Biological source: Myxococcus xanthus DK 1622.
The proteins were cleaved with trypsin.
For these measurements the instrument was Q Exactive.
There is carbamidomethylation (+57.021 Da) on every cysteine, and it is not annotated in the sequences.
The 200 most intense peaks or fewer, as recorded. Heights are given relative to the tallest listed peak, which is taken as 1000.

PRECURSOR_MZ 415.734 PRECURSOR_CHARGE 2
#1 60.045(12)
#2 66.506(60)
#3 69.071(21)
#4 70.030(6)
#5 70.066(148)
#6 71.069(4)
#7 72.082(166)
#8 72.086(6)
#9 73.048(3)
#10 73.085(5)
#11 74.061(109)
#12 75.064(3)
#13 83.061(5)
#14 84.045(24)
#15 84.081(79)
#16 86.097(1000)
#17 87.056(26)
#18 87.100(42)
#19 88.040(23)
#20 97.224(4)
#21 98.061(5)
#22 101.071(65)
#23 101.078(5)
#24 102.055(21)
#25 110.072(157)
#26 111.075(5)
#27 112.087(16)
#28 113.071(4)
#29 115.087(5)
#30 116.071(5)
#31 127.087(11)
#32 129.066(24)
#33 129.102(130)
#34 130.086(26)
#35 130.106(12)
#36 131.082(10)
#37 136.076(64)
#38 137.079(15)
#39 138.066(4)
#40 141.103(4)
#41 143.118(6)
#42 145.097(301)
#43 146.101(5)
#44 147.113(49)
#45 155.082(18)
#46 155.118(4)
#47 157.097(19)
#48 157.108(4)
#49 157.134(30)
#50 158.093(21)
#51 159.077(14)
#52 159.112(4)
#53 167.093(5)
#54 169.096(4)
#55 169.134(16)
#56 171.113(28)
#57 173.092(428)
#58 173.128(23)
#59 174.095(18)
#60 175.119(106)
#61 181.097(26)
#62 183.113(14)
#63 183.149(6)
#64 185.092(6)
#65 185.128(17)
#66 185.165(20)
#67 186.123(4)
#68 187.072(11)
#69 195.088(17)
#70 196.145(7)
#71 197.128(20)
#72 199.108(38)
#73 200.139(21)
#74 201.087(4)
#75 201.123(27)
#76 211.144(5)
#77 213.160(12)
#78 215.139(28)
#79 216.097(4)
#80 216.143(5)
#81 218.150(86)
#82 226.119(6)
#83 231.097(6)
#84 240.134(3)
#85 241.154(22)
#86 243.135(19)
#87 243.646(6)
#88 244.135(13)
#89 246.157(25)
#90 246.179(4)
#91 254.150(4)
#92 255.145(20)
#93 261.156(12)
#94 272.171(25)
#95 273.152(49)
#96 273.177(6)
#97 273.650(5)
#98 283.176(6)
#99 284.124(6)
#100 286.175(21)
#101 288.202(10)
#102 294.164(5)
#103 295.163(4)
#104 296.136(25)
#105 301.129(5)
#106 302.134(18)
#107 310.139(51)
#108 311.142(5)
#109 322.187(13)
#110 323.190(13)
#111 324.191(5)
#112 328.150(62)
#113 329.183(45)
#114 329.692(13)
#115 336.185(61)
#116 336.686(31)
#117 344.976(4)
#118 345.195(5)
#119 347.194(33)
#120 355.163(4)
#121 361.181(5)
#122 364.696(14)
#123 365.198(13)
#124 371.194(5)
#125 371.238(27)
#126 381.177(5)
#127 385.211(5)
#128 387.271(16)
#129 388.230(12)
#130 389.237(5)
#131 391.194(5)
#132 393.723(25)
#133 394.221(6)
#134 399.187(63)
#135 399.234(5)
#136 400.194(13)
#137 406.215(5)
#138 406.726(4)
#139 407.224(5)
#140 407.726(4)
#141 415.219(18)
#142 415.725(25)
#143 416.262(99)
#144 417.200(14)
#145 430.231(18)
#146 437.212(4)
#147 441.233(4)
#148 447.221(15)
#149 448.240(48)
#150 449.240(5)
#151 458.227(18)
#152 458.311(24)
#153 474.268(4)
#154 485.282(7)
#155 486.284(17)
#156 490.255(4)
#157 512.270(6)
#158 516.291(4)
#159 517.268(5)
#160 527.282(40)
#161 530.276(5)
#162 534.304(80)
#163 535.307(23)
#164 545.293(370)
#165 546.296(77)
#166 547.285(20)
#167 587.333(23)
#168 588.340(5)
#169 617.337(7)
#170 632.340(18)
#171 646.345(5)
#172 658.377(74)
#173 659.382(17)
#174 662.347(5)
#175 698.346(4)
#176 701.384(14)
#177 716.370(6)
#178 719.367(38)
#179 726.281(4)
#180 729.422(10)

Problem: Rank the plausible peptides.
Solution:
1) TAIPTEAK (99%)

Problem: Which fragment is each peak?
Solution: 86.097 = imm(L/I); 173.092 = b2; 545.293 = y5; 145.097 = a2; 70.066 = imm(P); 129.102 = y1-H2O; 74.061 = a1; 218.150 = y2; 84.081 = imm(K-NH3); 546.296 = y5 isotope; 658.377 = y6; 399.187 = internal-PTEA; 328.150 = internal-PTE; 310.139 = internal-PTE-H2O; 147.113 = y1; 273.152 = y5^2; 448.240 = y4; 329.183 = y3-H2O; 87.100 = imm(L/I) isotope; 527.282 = y5-H2O; 199.108 = internal-PT; 347.194 = y3; 157.134 = internal-AI-CO; 171.113 = internal-PT-CO; 201.123 = y2-NH3; 181.097 = internal-PT-H2O; 130.086 = y1-NH3; 84.045 = imm(E-H2O); 200.139 = y2-H2O; 286.175 = b3; 102.055 = imm(E); 174.095 = b2 isotope; 430.231 = y4-H2O; 155.082 = b2-H2O; 302.134 = internal-TEA; 659.382 = y6 isotope; 185.128 = internal-AI; 400.194 = internal-PTEA isotope; 329.692 = y6^2; 130.106 = y1-H2O isotope; 284.124 = internal-TEA-H2O; 183.149 = internal-IP-CO; 231.097 = internal-TE; 311.142 = internal-PTE-H2O isotope; 273.650 = y5^2 isotope; 211.144 = internal-IP; 146.101 = a2 isotope; 407.224 = precursor-NH3^2; 449.240 = y4 isotope; 406.726 = precursor-H2O^2; 201.087 = internal-EA; 407.726 = precursor-NH3^2 isotope; 441.233 = internal-IPTE; 71.069 = imm(P) isotope; 75.064 = a1 isotope

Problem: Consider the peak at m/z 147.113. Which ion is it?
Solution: m/z 147.113 is labelled y1, which refers to the last residue (K), charge 1+.

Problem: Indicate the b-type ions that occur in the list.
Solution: b2 and b3.

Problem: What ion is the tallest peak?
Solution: The peak at m/z 86.097 belongs to imm(L/I), i.e. the immonium ion of leucine or isoleucine.

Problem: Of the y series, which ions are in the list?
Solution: y1, y2, y3, y4, y5 and y6.